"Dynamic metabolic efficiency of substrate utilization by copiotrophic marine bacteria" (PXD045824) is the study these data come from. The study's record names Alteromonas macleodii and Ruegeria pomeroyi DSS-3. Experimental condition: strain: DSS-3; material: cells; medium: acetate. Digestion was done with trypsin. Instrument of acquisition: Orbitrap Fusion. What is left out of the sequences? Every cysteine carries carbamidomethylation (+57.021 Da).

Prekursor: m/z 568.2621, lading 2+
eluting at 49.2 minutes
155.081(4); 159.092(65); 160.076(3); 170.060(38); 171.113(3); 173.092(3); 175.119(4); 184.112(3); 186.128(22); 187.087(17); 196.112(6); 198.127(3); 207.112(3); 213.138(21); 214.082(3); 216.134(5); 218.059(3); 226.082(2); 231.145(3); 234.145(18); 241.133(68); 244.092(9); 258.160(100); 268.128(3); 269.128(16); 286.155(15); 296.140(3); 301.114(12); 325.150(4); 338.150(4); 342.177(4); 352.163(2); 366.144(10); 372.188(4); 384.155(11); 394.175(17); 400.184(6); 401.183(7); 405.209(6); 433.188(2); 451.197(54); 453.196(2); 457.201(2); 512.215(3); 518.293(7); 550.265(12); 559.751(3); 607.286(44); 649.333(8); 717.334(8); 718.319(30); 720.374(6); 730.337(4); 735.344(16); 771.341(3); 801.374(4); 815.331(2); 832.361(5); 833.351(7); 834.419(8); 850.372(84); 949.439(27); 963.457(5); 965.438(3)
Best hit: WVDQGVGCSK (99%)
Formula: C48H74N14O16S | Mass error: -2.8 ppm | Measured neutral mass: 1134.510 Da
Identified fragments:
159.092 → immonium W
216.134 → y2-H2O
218.059 → internal-GC
234.145 → y2
244.092 → internal-DQ
258.160 → a2
286.155 → b2
301.114 → internal-DQG
342.177 → internal-QGVG
394.175 → y3
400.184 → internal-VDQG
401.183 → b3
433.188 → y4-H2O
451.197 → y4
512.215 → b4-NH3
550.265 → y5
559.751 → p-NH3 2+
607.286 → y6
717.334 → y7-H2O
718.319 → y7-NH3
735.344 → y7
832.361 → y8-H2O
833.351 → y8-NH3
850.372 → y8
949.439 → y9